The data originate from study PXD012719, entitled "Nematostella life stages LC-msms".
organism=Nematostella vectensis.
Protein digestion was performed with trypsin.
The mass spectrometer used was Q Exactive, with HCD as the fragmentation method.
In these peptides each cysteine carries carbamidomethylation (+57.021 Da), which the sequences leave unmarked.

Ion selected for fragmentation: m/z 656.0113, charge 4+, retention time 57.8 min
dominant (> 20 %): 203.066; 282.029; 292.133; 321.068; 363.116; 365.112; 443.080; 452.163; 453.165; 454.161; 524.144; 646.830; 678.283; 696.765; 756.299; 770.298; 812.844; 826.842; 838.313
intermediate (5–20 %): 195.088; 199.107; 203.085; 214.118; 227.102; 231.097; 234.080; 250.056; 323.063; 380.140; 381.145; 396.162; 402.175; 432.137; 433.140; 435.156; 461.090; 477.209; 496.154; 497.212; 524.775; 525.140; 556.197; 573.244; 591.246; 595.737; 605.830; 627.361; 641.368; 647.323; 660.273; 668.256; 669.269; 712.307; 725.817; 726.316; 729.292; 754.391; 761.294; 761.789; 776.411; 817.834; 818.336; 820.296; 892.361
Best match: SDGNYKDSGNCHGFIMCSNGHTY, probability 90%
PTMs: only the fixed ones
Elemental formula: C107H153N33O39S3
Calculated monoisotopic mass: 2620.0166 Da
Bonds covered: 9 of 22
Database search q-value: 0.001
Protein: Chitin-binding type-2 domain-containing protein (NEMVEDRAFT_v1g180912, A7RQV4)
Location: 103-125
Organism: Nematostella vectensis
Order taken from the database: S1-D2, G3-H12, G20-Y23
Fragment assignments: 770.298: b14++ | 826.842: b15++ | 678.283: y6 | 838.313: y7 | 696.765: b13++ | 203.066: b2 | 477.209: y4 | 660.273: y6-H2O | 892.361: b16++ | 591.246: y5 | 820.296: y7-H2O | 761.789: b14-NH3++ | 818.336: b15-H2O++ 13C | 761.294: b14-H2O++ | 396.162: SNGH internal | 817.834: b15-H2O++ | 573.244: y5-H2O | 668.256: b12++ | 402.175: y3-H2O